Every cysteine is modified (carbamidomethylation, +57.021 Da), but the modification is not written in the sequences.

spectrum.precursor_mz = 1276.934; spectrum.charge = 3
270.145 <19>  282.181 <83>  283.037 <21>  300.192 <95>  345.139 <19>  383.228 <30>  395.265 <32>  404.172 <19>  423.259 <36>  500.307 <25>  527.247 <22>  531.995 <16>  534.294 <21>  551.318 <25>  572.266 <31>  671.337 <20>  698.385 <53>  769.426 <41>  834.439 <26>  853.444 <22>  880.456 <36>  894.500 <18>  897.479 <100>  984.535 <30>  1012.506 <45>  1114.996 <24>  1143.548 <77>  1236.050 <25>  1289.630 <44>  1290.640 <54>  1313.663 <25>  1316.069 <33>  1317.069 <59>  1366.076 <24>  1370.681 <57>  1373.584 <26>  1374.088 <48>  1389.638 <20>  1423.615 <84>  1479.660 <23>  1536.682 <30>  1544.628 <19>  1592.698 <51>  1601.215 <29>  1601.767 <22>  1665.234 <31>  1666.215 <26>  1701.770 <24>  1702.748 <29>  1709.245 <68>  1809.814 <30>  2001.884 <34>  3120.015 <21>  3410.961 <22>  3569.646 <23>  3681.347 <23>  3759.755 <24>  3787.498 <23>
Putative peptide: LVSLSEQNLVDCSRPEGNEGCNGGLMDQAFQYIK (0.90)
Modified residues: only the fixed ones
Calculated monoisotopic mass: 3827.7553 Da
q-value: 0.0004
Residues the ladder does not order: L1-S3, L4-S5, E6-Q7, S13-E16, G17-E19, G20-N22, G24-L25, Y32-K34
Peaks accounted for: 423.259 (y3); 551.318 (y4); 698.385 (y5); 769.426 (y6); 897.479 (y7); 1012.506 (y8); 1143.548 (y9); 1313.663 (y11); 1370.681 (y12); 1701.770 (y15); 2001.884 (y18); 1236.050 (y22²⁺); 1316.069 (y23²⁺); 1373.584 (y24²⁺); 1479.660 (y26²⁺); 1536.682 (y27²⁺); 1665.234 (y29²⁺); 300.192 (b3); 500.307 (b5); 984.535 (b9); 534.294 (y4-NH3); 880.456 (y7-NH3); 282.181 (b3-H2O); 395.265 (b4-H2O); 853.444 (b8-H2O); 345.139 (int SEQ); 404.172 (int CSR); 1374.088 (y24²⁺ isotope)

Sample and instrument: Species of origin: Sparus aurata. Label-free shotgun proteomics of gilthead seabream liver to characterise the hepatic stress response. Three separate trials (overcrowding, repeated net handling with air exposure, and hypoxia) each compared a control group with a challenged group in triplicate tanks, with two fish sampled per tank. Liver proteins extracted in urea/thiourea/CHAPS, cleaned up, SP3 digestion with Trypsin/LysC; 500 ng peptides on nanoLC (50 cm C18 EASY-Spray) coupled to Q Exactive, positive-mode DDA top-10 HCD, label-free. Recorded for this sample: material: liver; trial: net handling; time: 45 days. Digested with trypsin. The experiment used Q Exactive as its mass spectrometer.